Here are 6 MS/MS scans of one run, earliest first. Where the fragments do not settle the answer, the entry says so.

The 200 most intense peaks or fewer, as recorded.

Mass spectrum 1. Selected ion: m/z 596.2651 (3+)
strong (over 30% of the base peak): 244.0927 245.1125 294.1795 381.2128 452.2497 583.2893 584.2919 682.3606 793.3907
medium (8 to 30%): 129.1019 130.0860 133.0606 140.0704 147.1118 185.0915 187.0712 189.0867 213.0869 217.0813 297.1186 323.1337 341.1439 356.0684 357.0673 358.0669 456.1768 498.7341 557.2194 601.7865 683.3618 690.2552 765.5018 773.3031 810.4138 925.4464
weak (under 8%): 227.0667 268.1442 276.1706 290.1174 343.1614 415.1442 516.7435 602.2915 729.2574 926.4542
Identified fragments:
147.1118: y1 +K
294.1795: y2 +F
381.2128: y3 +S
452.2497: y4 +A
583.2893: y5 +M
682.3606: y6 +V
810.4138: y7 +Q
925.4464: y8 +D
690.2552: b6
129.1019: y1-H2O
130.0860: y1-NH3
276.1706: y2-H2O
793.3907: y7-NH3
213.0869: b2-H2O
341.1439: b3-H2O
456.1768: b4-H2O
557.2194: b5-H2O
773.3031: b7-H2O
187.0712: int. AD
189.0867: int. DT-CO
217.0813: int. DT
244.0927: int. QD
290.1174: int. MAS
343.1614: int. DQV
584.2919: y5 M+1
683.3618: y6 M+1
926.4542: y8 M+1
Matches:
1. ETQDTDTADQVMASFK - 0.99
Theoretical neutral mass: 1785.7727 Da
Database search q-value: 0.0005

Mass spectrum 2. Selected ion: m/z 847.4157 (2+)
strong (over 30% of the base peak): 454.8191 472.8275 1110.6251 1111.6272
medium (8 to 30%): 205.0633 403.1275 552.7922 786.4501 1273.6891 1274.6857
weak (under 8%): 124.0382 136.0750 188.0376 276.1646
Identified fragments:
786.4501: y6
1110.6251: y9 +PNL
1273.6891: y10 +Y
205.0633: b2 +GM(+15.99)
403.1275: b4-H2O
136.0750: imm(Y)
1111.6272: y9 M+1
1274.6857: y10 M+1
Matches:
1. GM(+15.99)SEYPNLLEQIQR - 0.90
Theoretical neutral mass: 1692.8141 Da
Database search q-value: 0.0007

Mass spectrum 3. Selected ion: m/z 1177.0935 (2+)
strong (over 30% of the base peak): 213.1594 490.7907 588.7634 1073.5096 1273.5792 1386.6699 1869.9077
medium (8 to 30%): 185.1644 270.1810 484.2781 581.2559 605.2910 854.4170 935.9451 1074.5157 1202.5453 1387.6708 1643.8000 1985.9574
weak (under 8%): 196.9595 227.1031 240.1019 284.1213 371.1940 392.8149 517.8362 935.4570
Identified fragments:
605.2910: y5
1073.5096: y9
1202.5453: y10 +E
1273.5792: y11 +A
1386.6699: y12 +L
1643.8000: y15 +GSI
1869.9077: y17 +PE
935.4570: y17^2
213.1594: b2 +IV
270.1810: b3 +G
484.2781: b5 +VD
854.4170: b9
185.1644: a2
227.1031: int. PE
284.1213: int. PEG
371.1940: int. VGVD
1074.5157: y9 M+1
1387.6708: y12 M+1
Matches:
1. IVGVDPEGSILAEPEELNQTDK - 0.90
Theoretical neutral mass: 2352.1697 Da
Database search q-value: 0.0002

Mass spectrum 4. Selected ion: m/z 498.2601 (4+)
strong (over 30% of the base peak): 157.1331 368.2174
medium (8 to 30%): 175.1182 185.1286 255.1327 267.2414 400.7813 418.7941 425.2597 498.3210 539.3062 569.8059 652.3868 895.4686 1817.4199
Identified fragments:
175.1182: y1 +R
425.2597: y3 +HL
539.3062: y4 +N
652.3868: y5 +L
895.4686: y7 +DQ
185.1286: b2 +IA
157.1331: a2
Matches:
1. IAIEMHGTLEDQLNHLR - 0.90
Theoretical neutral mass: 1989.0102 Da
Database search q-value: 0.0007

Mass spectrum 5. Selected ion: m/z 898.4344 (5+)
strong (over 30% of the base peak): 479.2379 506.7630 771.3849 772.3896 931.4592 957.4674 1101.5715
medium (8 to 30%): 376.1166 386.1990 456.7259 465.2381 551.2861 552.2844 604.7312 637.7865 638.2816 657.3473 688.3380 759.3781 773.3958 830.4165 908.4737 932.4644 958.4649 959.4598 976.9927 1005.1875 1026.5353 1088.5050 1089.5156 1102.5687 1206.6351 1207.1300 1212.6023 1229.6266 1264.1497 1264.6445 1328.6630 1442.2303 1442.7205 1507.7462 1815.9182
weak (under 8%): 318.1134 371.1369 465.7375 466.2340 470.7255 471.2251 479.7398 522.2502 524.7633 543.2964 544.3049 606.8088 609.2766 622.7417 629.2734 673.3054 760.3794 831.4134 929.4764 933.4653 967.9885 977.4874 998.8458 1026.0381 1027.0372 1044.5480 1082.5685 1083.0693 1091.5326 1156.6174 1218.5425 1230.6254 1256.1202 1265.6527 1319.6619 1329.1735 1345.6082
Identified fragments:
551.2861: y4
688.3380: y5 +H
759.3781: y6 +A
830.4165: y7 +A
931.4592: y8 +T
1044.5480: y9 +L
1101.5715: y10 +G
1229.6266: y11 +Q
1026.0381: y18^2
1082.5685: y19^2 +I
1206.6351: y21^2 +TF
1264.1497: y22^2 +D
1442.2303: y25^2 +DLQ
543.2964: b5
657.3473: b6 +N
771.3849: b7 +N
386.1990: b7^2
957.4674: b8 +W
479.2379: b8^2
1088.5050: b9 +M
609.2766: b10^2 +E
637.7865: b11^2 +G
1345.6082: b12 +A
673.3054: b12^2
1026.5353: y9-H2O
1212.6023: y11-NH3
606.8088: y11-NH3^2
967.9885: y17-NH3^2
1319.6619: y23-NH3^2
470.7255: b8-NH3^2
629.2734: b11-NH3^2
929.4764: a8
318.1134: int. MEG
376.1166: int. MED
471.2251: b8-NH3^2 M+1
479.7398: b8^2 M+1
544.3049: b5 M+1
552.2844: y4 M+1
760.3794: y6 M+1
772.3896: b7 M+1
773.3958: b7 M+2
831.4134: y7 M+1
932.4644: y8 M+1
933.4653: y8 M+2
958.4649: b8 M+1
959.4598: b8 M+2
1083.0693: y19^2 M+1
1089.5156: b9 M+1
1102.5687: y10 M+1
1207.1300: y21^2 M+1
1230.6254: y11 M+1
1264.6445: y22^2 M+1
1442.7205: y25^2 M+1
Matches:
1. RAAPFNNWMEGAMEDLQDTFIVHTIEEIQGLTAAHEQFK - 0.99
Theoretical neutral mass: 4487.1315 Da
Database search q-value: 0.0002

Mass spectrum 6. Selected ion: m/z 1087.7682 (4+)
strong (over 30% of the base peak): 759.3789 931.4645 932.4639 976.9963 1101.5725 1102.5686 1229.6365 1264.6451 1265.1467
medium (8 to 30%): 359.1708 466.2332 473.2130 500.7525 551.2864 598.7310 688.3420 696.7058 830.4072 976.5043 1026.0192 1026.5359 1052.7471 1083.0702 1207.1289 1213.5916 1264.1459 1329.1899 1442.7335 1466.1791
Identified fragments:
551.2864: y4
688.3420: y5 +H
759.3789: y6 +A
830.4072: y7 +A
931.4645: y8 +T
466.2332: y8^2
1101.5725: y10 +GL
1229.6365: y11 +Q
976.5043: y17^2
1026.0192: y18^2 +V
1264.1459: y22^2
1026.5359: y9-H2O
359.1708: int. PFN
473.2130: int. PFNN
932.4639: y8 M+1
1102.5686: y10 M+1
Matches:
1. AAPFNNWM(+15.99)EGAMEDLQDTFIVHTIEEIQGLTAAHEQFK - 0.50
2. AAPFNNWMEGAM(+15.99)EDLQDTFIVHTIEEIQGLTAAHEQFK - 0.40
The site of the modification is ambiguous.

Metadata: The analysed material came from Xenopus laevis. The sample was digested using trypsin. Spectra from Q Exactive Plus.